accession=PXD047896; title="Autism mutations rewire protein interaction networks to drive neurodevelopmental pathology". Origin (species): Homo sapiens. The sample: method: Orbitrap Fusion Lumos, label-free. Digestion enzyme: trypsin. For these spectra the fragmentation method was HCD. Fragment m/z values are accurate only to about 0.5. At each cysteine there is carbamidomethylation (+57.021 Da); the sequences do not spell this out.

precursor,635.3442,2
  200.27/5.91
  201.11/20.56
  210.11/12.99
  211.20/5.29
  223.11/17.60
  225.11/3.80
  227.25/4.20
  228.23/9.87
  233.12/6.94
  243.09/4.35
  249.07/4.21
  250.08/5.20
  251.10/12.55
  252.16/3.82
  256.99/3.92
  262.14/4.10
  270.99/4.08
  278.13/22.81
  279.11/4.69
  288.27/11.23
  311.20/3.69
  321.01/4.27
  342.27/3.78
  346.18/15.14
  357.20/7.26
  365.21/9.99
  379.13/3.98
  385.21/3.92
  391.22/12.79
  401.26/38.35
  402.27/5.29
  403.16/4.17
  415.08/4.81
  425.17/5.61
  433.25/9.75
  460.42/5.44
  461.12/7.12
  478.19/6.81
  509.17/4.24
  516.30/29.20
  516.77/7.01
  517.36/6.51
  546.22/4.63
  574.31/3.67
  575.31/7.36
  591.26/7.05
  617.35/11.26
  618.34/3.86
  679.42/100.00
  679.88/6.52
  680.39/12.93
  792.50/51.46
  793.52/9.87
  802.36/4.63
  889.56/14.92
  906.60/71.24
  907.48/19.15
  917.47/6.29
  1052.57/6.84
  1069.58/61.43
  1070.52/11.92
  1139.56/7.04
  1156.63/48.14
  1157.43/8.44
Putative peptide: LSYNLYDLLR (confident, 99%)
Chemical formula: C59H92N14O17
Calculated mass: 1268.6765 Da
Error: -2.1 ppm
Bonds covered: 8 of 9
Neutral mass: 1268.674 Da
Matched peaks: b2+ (201.11), y2+ (288.27), b3-H2O+ (346.18), y3+ (401.26), y3+ 13C (402.27), b4+ (478.19), y4+ (516.30), b5-NH3+ (574.31), b5+ (591.26), y5+ (679.42), y6+ (792.50), y6+ 13C (793.52), y7-NH3+ (889.56), y7+ (906.60), y7+ 13C (907.48), y8-NH3+ (1052.57), y8+ (1069.58), y8+ 13C (1070.52), y9-NH3+ (1139.56), y9+ (1156.63), y9+ 13C (1157.43)